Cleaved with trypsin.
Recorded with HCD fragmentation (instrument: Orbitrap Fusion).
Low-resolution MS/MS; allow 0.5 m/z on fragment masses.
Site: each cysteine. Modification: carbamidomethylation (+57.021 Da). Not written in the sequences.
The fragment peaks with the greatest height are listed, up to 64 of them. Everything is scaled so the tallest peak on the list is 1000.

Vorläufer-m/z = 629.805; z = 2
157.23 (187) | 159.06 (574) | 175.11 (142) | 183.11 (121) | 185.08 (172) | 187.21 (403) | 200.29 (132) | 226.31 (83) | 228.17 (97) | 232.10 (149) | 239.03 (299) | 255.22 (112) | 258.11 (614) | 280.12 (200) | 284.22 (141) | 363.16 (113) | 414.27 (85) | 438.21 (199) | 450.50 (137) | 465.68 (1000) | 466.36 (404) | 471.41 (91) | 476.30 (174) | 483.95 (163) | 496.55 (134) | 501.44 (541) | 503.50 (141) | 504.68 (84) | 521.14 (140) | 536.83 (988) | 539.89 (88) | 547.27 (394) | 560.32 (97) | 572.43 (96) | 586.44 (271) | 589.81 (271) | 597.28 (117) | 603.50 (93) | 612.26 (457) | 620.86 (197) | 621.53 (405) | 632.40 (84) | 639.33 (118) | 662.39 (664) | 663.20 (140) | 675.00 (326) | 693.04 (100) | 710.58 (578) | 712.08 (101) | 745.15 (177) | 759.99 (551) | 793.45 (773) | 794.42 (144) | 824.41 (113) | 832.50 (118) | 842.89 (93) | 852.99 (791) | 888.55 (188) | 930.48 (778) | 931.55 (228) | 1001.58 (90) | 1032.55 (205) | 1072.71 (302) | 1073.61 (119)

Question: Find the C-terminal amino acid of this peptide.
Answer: Arginine (R)

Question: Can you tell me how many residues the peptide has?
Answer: 12 residues in total.

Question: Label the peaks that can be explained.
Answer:
175.11 y(1)
232.10 y(2)
363.16 y(3)
476.30 y(4)
547.27 y(5)
662.39 y(6)
793.45 y(7)
930.48 y(8)
465.68 y(8)²⁺
1001.58 y(9)
501.44 y(9)²⁺
1072.71 y(10)
536.83 y(10)²⁺
586.44 y(11)²⁺
187.21 b(2)
258.11 b(3)
466.36 b(5)
597.28 b(6)
157.23 y(1)-H2O
159.06 a(2)
438.21 a(5)
620.86 p-H2O²⁺
663.20 y(6) isotope
794.42 y(7) isotope
931.55 y(8) isotope
1073.61 y(10) isotope

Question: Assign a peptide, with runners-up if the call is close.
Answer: SVAAHMDALMGR - firm, 99%